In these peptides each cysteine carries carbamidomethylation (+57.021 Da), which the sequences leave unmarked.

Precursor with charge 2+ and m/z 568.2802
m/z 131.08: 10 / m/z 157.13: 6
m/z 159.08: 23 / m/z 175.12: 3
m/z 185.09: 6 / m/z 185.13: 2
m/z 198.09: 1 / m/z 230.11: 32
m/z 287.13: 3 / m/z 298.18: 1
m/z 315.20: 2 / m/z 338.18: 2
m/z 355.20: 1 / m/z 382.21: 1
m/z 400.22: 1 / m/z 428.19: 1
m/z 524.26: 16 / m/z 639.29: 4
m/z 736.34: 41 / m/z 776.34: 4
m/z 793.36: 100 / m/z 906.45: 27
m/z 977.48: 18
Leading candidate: SAALGPDWYR
Confidence in the match: 99%
PTMs: none
Monoisotopic mass: 1134.5458 Da
Precursor mass error: +0.0 ppm
Intensity explained: 95%
Bond coverage: 8 of 9
Observed mass: 1134.546 Da
Residues the ladder does not order: S1-A2
Peak identities: a2 at 131.08 | internal-AL-CO at 157.13 | b2 at 159.08 | y1 at 175.12 | internal-AL at 185.13 | b3 at 230.11 | y2 at 338.18 | b5-H2O at 382.21 | b5 at 400.22 | y3 at 524.26 | y4 at 639.29 | y5 at 736.34 | y6-NH3 at 776.34 | y6 at 793.36 | y7 at 906.45 | y8 at 977.48

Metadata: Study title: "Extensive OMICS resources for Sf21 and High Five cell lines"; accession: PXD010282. Organisms in this study: Spodoptera frugiperda and Trichoplusia ni. Sample conditions: strain: High Five; material: cells; extract: tryptic peptides, high pH reversed-phase prefractionated; method: MaxQuant Andromeda peak list, HCD FTMS. The proteins had been digested by trypsin. Charge deconvolution was applied to those fragments whose charge was readable.